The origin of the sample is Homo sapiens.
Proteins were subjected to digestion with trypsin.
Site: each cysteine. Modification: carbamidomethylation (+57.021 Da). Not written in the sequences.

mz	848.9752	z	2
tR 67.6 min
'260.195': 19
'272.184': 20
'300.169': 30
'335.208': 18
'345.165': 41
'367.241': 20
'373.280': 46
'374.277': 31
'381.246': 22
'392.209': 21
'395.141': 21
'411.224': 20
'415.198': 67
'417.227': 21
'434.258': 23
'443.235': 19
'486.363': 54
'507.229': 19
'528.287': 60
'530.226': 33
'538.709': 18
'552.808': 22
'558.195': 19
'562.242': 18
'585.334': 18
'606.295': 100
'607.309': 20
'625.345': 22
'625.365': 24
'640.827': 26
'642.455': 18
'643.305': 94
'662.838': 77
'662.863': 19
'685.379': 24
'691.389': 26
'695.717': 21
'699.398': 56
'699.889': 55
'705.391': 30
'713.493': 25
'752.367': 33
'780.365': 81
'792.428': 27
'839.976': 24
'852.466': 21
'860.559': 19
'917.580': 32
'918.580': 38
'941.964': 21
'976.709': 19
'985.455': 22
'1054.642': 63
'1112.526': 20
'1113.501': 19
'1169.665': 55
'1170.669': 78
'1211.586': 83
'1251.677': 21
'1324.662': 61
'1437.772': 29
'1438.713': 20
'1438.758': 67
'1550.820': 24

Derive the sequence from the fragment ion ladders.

From precursor m/z 848.9752 and charge 2+, the neutral mass comes to 1695.936 Da.

Series: y; read from: C-terminus; start: water plus a proton (19.018):
y2 260.195: +241.177 = possibly K + L/I (order not shown)
y3 373.280: +113.085 = L/I
y4 486.363: +113.083 = L/I
y? 642.455: +156.092 = possibly R, or G + V (order not shown)
y? 713.493: +71.038 = A
y? 860.559: +147.066 = F
y? 917.580: +57.021 = G
y? 1054.642: +137.062 = H
y? 1169.665: +115.023 = D
Step from the last y ion to MH+: 527.28 = a gap, left open

From a start of one proton (1.007), the b ions read from the N-terminal end:
b2 300.169: +299.162 = possibly L/I + W (order not shown)
b3 415.198: +115.029 = D
b4 528.287: +113.089 = L/I
b5 643.305: +115.018 = D
b6 780.365: +137.060 = H
b? 1112.526: +332.161 = a gap, left open
b? 1211.586: +99.060 = V
b? 1324.662: +113.076 = L/I
b? 1550.820: +226.158 = a gap consistent with L/I + L/I
Delta (MH+ - H2O - last b): 128.11 = K

Given the precursor mass, the b ion at 1112.526 and the y ion at 642.455 break bonds that are 57.03 apart: G
Given the precursor mass, the b ion at 1550.820 and the y ion at 260.195 break bonds that are 113.06 apart: L/I

The steps fix <gap 299.162>DLDHGFAGVLLLK, where a mass stands for residues that they leave open. Each L may be isoleucine.

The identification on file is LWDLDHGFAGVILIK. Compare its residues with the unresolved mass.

- LW: calculated 299.163, observed 299.162
Total: 1695.935 Da calculated, 1695.936 Da from the precursor.

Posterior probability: 0.99
What each peak is: 260.20: y2 | 373.28: y3 | 486.36: y4 | 642.46: y6 | 713.49: y7 | 860.56: y8 | 917.58: y9 | 1054.64: y10 | 1169.67: y11 | 585.33: y11^2+ | 699.40: y13^2+ | 792.43: y14^2+ | 300.17: b2 | 415.20: b3 | 528.29: b4 | 643.31: b5 | 780.37: b6 | 1112.53: b10 | 1211.59: b11 | 606.30: b11^2+ | 1324.66: b12 | 662.84: b12^2+ | 1437.77: b13 | 1550.82: b14 | 752.37: a6 | 839.98: precursor-H2O^2+ | 530.23: internal WDLD | 1170.67: y11 iso1